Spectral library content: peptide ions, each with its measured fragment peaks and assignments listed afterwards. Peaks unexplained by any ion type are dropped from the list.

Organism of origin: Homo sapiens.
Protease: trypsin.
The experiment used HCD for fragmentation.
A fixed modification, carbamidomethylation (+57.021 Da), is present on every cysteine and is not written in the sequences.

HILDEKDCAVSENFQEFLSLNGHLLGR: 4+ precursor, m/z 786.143
120.0805 755 imm. F
173.1283 134 internal-LS-CO
175.1188 127 y1
201.1231 108 internal-LS
217.0816 153 internal-SE
223.1550 878 a2
232.1400 255 y2
251.1498 633 b2
258.1080 166 internal-QE
276.1338 120 internal-FQ
331.1247 178 internal-SEN
345.2238 245 y3
347.1012 72 internal-DCA
364.2337 110 b3
405.1760 117 internal-FQE
458.3074 228 y4
478.1922 91 internal-SENF
479.2599 184 b4
483.7765 131 y9 2+
540.3184 76 y10 2+
541.7484 147 b9 2+
591.2837 131 b10 2+
595.3669 149 y5
608.3016 137 b5
613.8542 66 y11 2+
634.8001 68 b11 2+
652.3881 337 y6
733.8939 73 y13-NH3 2+
747.8326 93 b13-NH3 2+
756.3408 256 b13 2+
756.8429 296 b13 2+ 13C
766.4308 608 y7
829.8772 108 b14 2+
851.4267 82 b7
879.5137 354 y8
949.5237 110 y9-NH3
958.4258 115 b16 2+
966.5466 999 y9
1079.6335 371 y10
1082.4933 76 b9
1181.5586 102 b10
1226.6971 256 y11
1355.7410 195 y12
Match confidence: secure, 99%